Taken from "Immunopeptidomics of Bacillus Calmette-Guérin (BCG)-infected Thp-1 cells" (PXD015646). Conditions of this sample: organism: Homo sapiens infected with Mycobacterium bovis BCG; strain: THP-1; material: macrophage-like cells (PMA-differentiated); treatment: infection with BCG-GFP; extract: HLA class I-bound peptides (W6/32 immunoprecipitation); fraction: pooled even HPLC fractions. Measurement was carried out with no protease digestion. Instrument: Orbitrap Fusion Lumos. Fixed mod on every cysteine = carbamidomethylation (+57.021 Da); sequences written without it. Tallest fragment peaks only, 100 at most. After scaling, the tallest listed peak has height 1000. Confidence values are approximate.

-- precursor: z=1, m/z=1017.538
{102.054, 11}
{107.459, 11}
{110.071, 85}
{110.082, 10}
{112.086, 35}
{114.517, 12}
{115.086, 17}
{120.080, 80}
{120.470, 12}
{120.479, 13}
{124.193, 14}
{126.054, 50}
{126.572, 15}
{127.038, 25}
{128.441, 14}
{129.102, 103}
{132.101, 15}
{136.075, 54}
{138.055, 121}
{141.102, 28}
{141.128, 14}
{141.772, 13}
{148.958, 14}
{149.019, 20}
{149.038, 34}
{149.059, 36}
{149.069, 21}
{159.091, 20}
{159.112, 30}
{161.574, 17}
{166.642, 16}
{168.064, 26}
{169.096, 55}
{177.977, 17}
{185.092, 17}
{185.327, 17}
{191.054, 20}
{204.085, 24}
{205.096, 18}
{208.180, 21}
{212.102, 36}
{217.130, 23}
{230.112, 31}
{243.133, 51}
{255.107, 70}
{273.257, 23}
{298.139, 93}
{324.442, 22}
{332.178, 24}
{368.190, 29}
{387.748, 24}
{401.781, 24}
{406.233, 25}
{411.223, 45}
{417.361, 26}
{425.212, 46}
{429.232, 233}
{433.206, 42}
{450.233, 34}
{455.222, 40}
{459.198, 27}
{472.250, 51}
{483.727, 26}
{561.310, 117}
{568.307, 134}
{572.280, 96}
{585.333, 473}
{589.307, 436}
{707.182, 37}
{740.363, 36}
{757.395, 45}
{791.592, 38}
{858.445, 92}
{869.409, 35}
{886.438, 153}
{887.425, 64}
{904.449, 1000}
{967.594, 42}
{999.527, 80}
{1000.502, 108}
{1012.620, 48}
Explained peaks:
- 102.054: imm E
- 112.086: imm R-NH3
- 120.080: imm F
- 132.101: y1
- 205.096: b2
- 243.133: y2-H2O
- 298.139: int. PAE
- 332.178: y3
- 411.223: y4-H2O
- 429.232: y4
- 433.206: b4
- 561.310: a5
- 568.307: y5-NH3
- 572.280: b5-NH3
- 585.333: y5
- 589.307: b5
- 740.363: b7-NH3
- 757.395: b7
- 858.445: a8
- 869.409: b8-NH3
- 886.438: b8
- 999.527: precursor-H2O
- 1000.502: precursor-NH3
Plausible peptides: {"FGIDRPAEL": "99%"}
Elemental formula: C46H72N12O14
Calculated monoisotopic mass: 1016.5291 Da
Bond coverage: 6 of 8
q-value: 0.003
Residues whose order the peaks leave open: F1-G2, I3-D4